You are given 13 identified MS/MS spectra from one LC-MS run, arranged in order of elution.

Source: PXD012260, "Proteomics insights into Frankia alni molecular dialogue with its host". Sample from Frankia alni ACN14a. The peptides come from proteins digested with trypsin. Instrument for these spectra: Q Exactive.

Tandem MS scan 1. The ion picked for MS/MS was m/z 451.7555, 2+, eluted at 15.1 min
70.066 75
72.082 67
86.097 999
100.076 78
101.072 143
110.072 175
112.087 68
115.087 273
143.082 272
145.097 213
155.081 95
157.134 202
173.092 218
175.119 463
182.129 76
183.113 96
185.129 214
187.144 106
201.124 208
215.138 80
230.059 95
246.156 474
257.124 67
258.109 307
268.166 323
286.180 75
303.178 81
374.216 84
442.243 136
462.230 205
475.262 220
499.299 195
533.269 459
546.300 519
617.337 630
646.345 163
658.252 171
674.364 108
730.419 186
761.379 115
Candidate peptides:
- ATLAATAQR (high, 99%)
Species: Frankia alni
Neutral mass: 901.496 Da
Ions assigned: {"175.119": "y_1", "303.178": "y_2", "374.216": "y_3", "475.262": "y_4", "546.300": "y_5", "617.337": "y_6", "730.419": "y_7", "173.092": "b_2", "286.180": "b_3", "155.081": "b_2-H2O", "268.166": "b_3-H2O", "145.097": "a_2", "157.134": "LA-CO internal", "185.129": "LA internal", "187.144": "TL-CO internal", "215.138": "TL internal", "86.097": "imm(L/I)", "101.072": "imm(Q)", "112.087": "imm(R-NH3)"}
Probable co-eluting peptide: AADIASAER (2+), giving b_2 143.082, b_3 258.109, y_4 462.230, y_5 533.269, y_7 761.379

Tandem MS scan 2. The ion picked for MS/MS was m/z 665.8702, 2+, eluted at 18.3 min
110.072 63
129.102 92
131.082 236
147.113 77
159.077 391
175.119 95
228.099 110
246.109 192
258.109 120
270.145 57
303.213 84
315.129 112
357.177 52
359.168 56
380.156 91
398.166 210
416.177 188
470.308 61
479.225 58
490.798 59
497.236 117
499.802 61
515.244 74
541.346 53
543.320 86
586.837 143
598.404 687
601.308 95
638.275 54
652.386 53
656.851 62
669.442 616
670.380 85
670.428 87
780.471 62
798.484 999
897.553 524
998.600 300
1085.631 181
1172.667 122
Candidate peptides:
- SASSTVEAPVVRK (high, 99%)
Species: Frankia alni
Neutral mass: 1329.726 Da
Ions assigned: {"147.113": "y_1", "303.213": "y_2", "598.404": "y_5", "669.442": "y_6", "798.484": "y_7", "897.553": "y_8", "998.600": "y_9", "499.802": "y_9^2", "1085.631": "y_10", "543.320": "y_10^2", "1172.667": "y_11", "586.837": "y_11^2", "159.077": "b_2", "246.109": "b_3", "129.102": "y_1-H2O", "780.471": "y_7-H2O", "490.798": "y_9-H2O^2", "228.099": "b_3-H2O", "315.129": "b_4-H2O", "416.177": "b_5-H2O", "515.244": "b_6-H2O", "131.082": "a_2"}

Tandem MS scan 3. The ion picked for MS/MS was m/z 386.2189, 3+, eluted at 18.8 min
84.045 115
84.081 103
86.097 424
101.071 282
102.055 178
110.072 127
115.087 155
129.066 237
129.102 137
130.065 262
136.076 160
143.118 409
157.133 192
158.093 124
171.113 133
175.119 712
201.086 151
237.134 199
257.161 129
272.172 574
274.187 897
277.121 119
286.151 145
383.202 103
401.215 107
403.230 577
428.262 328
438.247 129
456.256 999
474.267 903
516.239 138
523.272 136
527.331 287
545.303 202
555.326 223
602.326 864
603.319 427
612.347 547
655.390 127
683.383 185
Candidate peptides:
- ERVAVGAAEVR (high, 99%)
Species: Frankia alni
Neutral mass: 1155.635 Da
Ions assigned: {"175.119": "y_1", "274.187": "y_2", "403.230": "y_3", "474.267": "y_4", "545.303": "y_5", "602.326": "y_6", "286.151": "b_2", "456.256": "b_4", "555.326": "b_5", "612.347": "b_6", "683.383": "b_7", "158.093": "y_1-NH3", "257.161": "y_2-NH3", "438.247": "b_4-H2O", "102.055": "a_1", "428.262": "a_4", "527.331": "a_5", "655.390": "a_7", "101.071": "GA-CO internal", "129.066": "GA internal", "143.118": "VA-CO internal", "171.113": "VA internal", "201.086": "AE internal", "84.045": "imm(E-H2O)"}

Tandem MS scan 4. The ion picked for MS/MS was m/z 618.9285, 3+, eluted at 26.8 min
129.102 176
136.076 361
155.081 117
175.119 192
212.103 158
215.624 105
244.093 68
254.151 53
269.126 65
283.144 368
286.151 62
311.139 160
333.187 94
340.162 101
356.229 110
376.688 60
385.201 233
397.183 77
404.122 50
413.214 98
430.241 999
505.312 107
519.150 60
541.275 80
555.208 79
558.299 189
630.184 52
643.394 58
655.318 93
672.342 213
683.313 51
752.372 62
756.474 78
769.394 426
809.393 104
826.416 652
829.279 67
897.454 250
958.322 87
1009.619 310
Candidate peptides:
- YFEDC(+57.02)NEAGPNQPGTR (high, 99%)
Species: Frankia alni
Neutral mass: 1853.764 Da
Ions assigned: {"175.119": "y_1", "333.187": "y_3", "430.241": "y_4", "215.624": "y_4^2", "558.299": "y_5", "672.342": "y_6", "769.394": "y_7", "385.201": "y_7^2", "826.416": "y_8", "897.454": "y_9", "311.139": "b_2", "555.208": "b_4", "829.279": "b_6", "958.322": "b_7", "413.214": "y_4-NH3", "541.275": "y_5-NH3", "655.318": "y_6-NH3", "752.372": "y_7-NH3", "376.688": "y_7-NH3^2", "809.393": "y_8-NH3", "283.144": "a_2", "155.081": "GP internal", "212.103": "PN internal", "244.093": "NE internal", "269.126": "GPN internal", "340.162": "PNQ internal", "397.183": "GPNQ internal", "404.122": "C(+57.02)NE internal", "519.150": "EDC(+57.02)N internal", "136.076": "imm(Y)"}

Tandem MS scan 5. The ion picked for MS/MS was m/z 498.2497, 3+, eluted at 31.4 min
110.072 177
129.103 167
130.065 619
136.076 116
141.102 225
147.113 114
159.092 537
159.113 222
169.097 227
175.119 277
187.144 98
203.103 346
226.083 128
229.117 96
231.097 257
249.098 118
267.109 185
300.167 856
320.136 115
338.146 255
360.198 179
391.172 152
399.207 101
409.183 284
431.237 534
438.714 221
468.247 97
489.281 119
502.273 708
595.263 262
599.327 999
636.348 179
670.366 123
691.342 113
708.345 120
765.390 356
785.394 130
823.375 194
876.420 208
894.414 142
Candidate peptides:
- EHAAWLDAPAAGQR (high, 99%)
Species: Frankia alni
Neutral mass: 1491.727 Da
Ions assigned: {"175.119": "y_1", "360.198": "y_3", "431.237": "y_4", "502.273": "y_5", "599.327": "y_6", "300.167": "y_6^2", "670.366": "y_7", "785.394": "y_8", "267.109": "b_2", "338.146": "b_3", "409.183": "b_4", "595.263": "b_5", "708.345": "b_6", "823.375": "b_7", "894.414": "b_8", "249.098": "b_2-H2O", "320.136": "b_3-H2O", "391.172": "b_4-H2O", "141.102": "AP-CO internal", "169.097": "AP internal", "229.117": "LD internal", "110.072": "imm(H)", "159.092": "imm(W)"}

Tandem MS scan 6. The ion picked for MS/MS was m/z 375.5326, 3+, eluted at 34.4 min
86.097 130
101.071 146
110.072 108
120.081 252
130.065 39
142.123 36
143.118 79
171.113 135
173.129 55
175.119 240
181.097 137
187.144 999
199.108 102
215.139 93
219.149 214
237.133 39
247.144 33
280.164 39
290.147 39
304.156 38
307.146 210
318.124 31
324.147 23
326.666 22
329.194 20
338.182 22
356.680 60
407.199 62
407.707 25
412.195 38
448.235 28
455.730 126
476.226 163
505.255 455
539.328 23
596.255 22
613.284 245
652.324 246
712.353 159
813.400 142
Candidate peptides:
- TLPTVHWDR (high, 99%)
Species: Frankia alni
Neutral mass: 1123.576 Da
Ions assigned: {"175.119": "y_1", "290.147": "y_2", "476.226": "y_3", "613.284": "y_4", "307.146": "y_4^2", "712.353": "y_5", "356.680": "y_5^2", "813.400": "y_6", "455.730": "y_7^2", "304.156": "y_7^3", "215.139": "b_2", "596.255": "y_4-NH3", "187.144": "a_2", "171.113": "PT-CO internal", "181.097": "PT-H2O internal", "199.108": "PT internal", "237.133": "VH internal", "324.147": "HW internal", "338.182": "TVH internal", "86.097": "imm(L/I)", "110.072": "imm(H)"}

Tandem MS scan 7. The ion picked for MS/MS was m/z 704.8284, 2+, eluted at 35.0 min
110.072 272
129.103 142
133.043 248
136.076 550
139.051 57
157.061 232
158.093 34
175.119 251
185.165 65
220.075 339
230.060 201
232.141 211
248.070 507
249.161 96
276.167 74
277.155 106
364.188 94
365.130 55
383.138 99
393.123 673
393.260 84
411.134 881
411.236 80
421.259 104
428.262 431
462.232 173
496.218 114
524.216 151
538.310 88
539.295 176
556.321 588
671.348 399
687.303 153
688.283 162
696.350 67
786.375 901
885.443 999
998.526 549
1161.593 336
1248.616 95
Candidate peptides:
- C(+57.02)SYLVDDQPVGR (high, 99%)
Species: Frankia alni
Neutral mass: 1407.642 Da
Ions assigned: {"175.119": "y_1", "232.141": "y_2", "428.262": "y_4", "556.321": "y_5", "671.348": "y_6", "786.375": "y_7", "885.443": "y_8", "998.526": "y_9", "1161.593": "y_10", "1248.616": "y_11", "248.070": "b_2", "411.134": "b_3", "524.216": "b_4", "158.093": "y_1-NH3", "411.236": "y_4-NH3", "539.295": "y_5-NH3", "230.060": "b_2-H2O", "393.123": "b_3-H2O", "133.043": "a_1", "220.075": "a_2", "383.138": "a_3", "249.161": "YL-CO internal", "277.155": "YL internal", "364.188": "SYL internal", "136.076": "imm(Y)"}

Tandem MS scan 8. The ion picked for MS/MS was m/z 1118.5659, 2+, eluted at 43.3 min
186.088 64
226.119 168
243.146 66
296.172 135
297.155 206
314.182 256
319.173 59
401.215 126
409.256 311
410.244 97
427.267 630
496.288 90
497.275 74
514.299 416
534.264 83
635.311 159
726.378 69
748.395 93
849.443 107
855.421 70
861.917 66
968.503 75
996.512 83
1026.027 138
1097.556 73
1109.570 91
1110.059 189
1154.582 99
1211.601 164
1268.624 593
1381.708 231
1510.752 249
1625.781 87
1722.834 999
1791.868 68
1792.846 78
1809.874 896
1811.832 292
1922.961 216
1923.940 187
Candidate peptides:
- ANKISPDELGGGTFTLTNTGSR (high, 99%)
Species: Frankia alni
Neutral mass: 2235.117 Da
Ions assigned: {"319.173": "y_3", "534.264": "y_5", "635.311": "y_6", "748.395": "y_7", "849.443": "y_8", "996.512": "y_9", "1097.556": "y_10", "1154.582": "y_11", "1211.601": "y_12", "1268.624": "y_13", "1381.708": "y_14", "1510.752": "y_15", "1625.781": "y_16", "1722.834": "y_17", "861.917": "y_17^2", "1809.874": "y_18", "1922.961": "y_19", "1026.027": "y_20^2", "186.088": "b_2", "314.182": "b_3", "427.267": "b_4", "514.299": "b_5", "726.378": "b_7", "855.421": "b_8", "968.503": "b_9", "1792.846": "y_18-NH3", "296.172": "b_3-H2O", "297.155": "b_3-NH3", "409.256": "b_4-H2O", "410.244": "b_4-NH3", "496.288": "b_5-H2O", "497.275": "b_5-NH3", "1109.570": "precursor-H2O^2", "1110.059": "precursor-NH3^2", "243.146": "NK internal"}

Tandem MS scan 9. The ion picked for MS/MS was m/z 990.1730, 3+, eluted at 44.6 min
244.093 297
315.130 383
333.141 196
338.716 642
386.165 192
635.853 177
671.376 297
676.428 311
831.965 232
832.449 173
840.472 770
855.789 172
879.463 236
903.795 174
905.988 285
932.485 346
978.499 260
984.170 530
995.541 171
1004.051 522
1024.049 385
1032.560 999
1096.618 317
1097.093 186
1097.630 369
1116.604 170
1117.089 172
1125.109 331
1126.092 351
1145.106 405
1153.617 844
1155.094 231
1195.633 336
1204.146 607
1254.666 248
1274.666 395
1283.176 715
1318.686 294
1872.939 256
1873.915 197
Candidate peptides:
- SSSAAGTTGGQGPVMPQIAPRPEDVVFRR (fairly high, 90%)
Species: Frankia alni
Neutral mass: 2967.497 Da
Ions assigned: {"676.428": "y_5", "338.716": "y_5^2", "635.853": "y_10^2", "671.376": "y_11^2", "840.472": "y_14^2", "905.988": "y_15^2", "1004.051": "y_17^2", "1032.560": "y_18^2", "1125.109": "y_20^2", "1153.617": "y_21^2", "1204.146": "y_22^2", "1254.666": "y_23^2", "1283.176": "y_24^2", "1318.686": "y_25^2", "333.141": "b_4", "831.965": "y_14-NH3^2", "995.541": "y_17-NH3^2", "1024.049": "y_18-NH3^2", "1116.604": "y_20-NH3^2", "1145.106": "y_21-NH3^2", "1195.633": "y_22-NH3^2", "1274.666": "y_24-NH3^2", "244.093": "b_3-H2O", "315.130": "b_4-H2O", "386.165": "b_5-H2O", "984.170": "precursor-H2O^3"}

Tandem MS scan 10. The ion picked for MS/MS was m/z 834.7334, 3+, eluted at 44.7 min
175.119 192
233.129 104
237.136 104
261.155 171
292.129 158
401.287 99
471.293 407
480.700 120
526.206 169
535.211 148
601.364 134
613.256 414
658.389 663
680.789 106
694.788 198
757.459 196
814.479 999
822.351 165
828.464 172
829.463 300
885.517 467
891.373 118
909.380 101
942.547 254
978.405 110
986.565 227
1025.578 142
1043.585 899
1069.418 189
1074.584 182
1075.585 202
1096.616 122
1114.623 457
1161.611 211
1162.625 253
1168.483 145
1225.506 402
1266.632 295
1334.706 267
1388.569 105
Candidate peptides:
- VHHADDFSC(+57.02)VGYAGTAGVGAELIR (high, 99%)
Species: Frankia alni
Neutral mass: 2501.178 Da
Ions assigned: {"175.119": "y_1", "401.287": "y_3", "601.364": "y_5", "658.389": "y_6", "757.459": "y_7", "814.479": "y_8", "885.517": "y_9", "986.565": "y_10", "1043.585": "y_11", "1114.623": "y_12", "1334.706": "y_14", "237.136": "b_2", "822.351": "b_7", "909.380": "b_8", "1069.418": "b_9", "535.211": "b_9^2", "1168.483": "b_10", "1225.506": "b_11", "613.256": "b_11^2", "1388.569": "b_12", "694.788": "b_12^2", "1025.578": "y_11-H2O", "1096.616": "y_12-H2O", "891.373": "b_8-H2O", "526.206": "b_9-H2O^2", "292.129": "GYA internal"}

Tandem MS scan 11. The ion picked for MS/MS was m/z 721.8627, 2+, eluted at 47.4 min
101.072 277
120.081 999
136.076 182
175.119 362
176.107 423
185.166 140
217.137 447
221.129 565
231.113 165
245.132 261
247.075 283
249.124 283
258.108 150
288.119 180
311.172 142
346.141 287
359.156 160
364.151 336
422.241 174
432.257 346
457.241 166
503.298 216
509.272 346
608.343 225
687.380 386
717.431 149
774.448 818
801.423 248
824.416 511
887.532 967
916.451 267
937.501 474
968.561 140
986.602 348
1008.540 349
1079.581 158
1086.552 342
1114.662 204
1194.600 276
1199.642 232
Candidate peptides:
- FTDAALTDVSFQK (high, 99%)
Species: Frankia alni
Neutral mass: 1441.711 Da
Ions assigned: {"422.241": "y_3", "509.272": "y_4", "608.343": "y_5", "824.416": "y_7", "937.501": "y_8", "1008.540": "y_9", "1079.581": "y_10", "1194.600": "y_11", "249.124": "b_2", "364.151": "b_3", "231.113": "b_2-H2O", "346.141": "b_3-H2O", "916.451": "b_9-H2O", "221.129": "a_2", "258.108": "DAA internal", "288.119": "TDA internal", "359.156": "TDAA internal", "101.072": "imm(Q)", "120.081": "imm(F)"}
Probable co-eluting peptide: MILGLDNPSAGTVR (2+), giving y_1 175.119, b_2 245.132, y_4 432.257, y_5 503.298, y_7 687.380, y_8 801.423, y_11 1086.552, y_12 1199.642

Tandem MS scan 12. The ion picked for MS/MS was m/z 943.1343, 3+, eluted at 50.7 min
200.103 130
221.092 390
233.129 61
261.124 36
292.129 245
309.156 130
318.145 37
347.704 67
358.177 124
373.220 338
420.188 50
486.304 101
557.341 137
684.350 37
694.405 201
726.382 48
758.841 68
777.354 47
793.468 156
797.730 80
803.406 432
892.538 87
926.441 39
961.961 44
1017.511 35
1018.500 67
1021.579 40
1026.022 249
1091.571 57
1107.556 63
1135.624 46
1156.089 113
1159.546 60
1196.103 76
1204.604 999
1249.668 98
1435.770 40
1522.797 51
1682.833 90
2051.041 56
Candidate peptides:
- GYAQPPYPASIC(+57.02)SSVNNEVVHAIPTR (high, 99%)
Species: Frankia alni
Neutral mass: 2826.381 Da
Ions assigned: {"373.220": "y_3", "486.304": "y_4", "557.341": "y_5", "694.405": "y_6", "347.704": "y_6^2", "793.468": "y_7", "892.538": "y_8", "1021.579": "y_9", "1135.624": "y_10", "1249.668": "y_11", "1435.770": "y_13", "1522.797": "y_14", "1682.833": "y_15", "2051.041": "y_19", "1026.022": "y_19^2", "1107.556": "y_20^2", "1156.089": "y_21^2", "1204.604": "y_22^2", "221.092": "b_2", "292.129": "b_3", "420.188": "b_4", "777.354": "b_7", "1017.511": "y_19-NH3^2", "1196.103": "y_22-NH3^2", "200.103": "AQ internal", "233.129": "PY-CO internal", "261.124": "PY internal", "358.177": "PPY internal"}

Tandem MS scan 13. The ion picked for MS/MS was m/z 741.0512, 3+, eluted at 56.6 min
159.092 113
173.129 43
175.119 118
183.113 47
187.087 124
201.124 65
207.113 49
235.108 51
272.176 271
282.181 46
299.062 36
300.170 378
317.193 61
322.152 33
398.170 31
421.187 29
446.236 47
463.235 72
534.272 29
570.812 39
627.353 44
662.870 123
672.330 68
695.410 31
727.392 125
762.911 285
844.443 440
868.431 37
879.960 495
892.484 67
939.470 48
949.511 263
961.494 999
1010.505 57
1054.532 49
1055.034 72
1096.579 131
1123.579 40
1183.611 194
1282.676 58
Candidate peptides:
- LWYAYAEALLAAGRPEEAAR (high, 99%)
Species: Frankia alni
Neutral mass: 2220.132 Da
Ions assigned: {"175.119": "y_1", "317.193": "y_3", "446.236": "y_4", "672.330": "y_6", "570.812": "y_11^2", "627.353": "y_12^2", "662.870": "y_13^2", "727.392": "y_14^2", "762.911": "y_15^2", "844.443": "y_16^2", "879.960": "y_17^2", "961.494": "y_18^2", "1054.532": "y_19^2", "300.170": "b_2", "463.235": "b_3", "534.272": "b_4", "868.431": "y_8-NH3", "939.470": "y_9-NH3", "1010.505": "y_10-NH3", "1123.579": "y_11-NH3", "272.176": "a_2", "207.113": "YA-CO internal", "235.108": "YA internal", "398.170": "YAY internal", "421.187": "WYA internal", "159.092": "imm(W)", "1055.034": "y_19^2+i"}
Probable co-eluting peptide: VTVSFGGSELAIFR (2+), giving b_2 201.124, y_8 892.484, y_9 949.511, y_10 1096.579, y_11 1183.611, y_12 1282.676